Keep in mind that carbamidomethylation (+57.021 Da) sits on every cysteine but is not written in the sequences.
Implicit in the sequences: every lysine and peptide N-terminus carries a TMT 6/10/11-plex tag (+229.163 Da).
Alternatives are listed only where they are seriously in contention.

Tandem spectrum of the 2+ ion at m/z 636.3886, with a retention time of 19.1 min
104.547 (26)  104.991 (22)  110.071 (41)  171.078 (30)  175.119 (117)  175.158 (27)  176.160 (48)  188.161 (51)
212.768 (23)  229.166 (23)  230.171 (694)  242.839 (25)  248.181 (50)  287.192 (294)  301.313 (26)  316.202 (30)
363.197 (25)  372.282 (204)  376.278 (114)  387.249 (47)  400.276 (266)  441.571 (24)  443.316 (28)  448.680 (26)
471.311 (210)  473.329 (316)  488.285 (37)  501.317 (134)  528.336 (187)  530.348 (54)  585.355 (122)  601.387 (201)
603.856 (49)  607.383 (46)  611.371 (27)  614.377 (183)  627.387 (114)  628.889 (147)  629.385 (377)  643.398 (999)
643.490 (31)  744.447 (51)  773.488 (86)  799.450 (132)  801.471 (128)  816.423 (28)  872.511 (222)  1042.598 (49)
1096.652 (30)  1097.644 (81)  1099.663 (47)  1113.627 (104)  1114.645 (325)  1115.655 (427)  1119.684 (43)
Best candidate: GIAGTP(ox)GPK, probability 0.90
Calculated monoisotopic mass: 1270.7651 Da
Backbone bonds with an ion: 8 of 8
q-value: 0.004
Protein: Collagen alpha-2(V) chain (COL5A2, P05997)
Residues: 768-776
Species: Homo sapiens
Fragment assignments: 171.078 internal P(ox)G | 230.171 cleaved tag | 287.192 b1 | 372.282 a2 | 376.278 y1 | 400.276 b2 | 443.316 a3 | 471.311 b3 | 473.329 y2 | 528.336 b4 | 530.348 y3 | 601.387 a5 | 611.371 b5-18 | 627.387 parent-18^2 | 629.385 b5 | 643.398 y4 | 744.447 y5 | 799.450 b7 | 801.471 y6 | 872.511 y7

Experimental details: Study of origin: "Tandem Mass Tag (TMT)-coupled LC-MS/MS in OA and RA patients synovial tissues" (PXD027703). Organism: Homo sapiens. Conditions of this sample: run type: fraction series; material: synovial tissue; mixed groups: rheumatoid arthritis pools and osteoarthritis pools; extract: high pH reversed-phase peptide fraction. The proteins had been digested by trypsin. Spectra were recorded on Q Exactive using HCD fragmentation.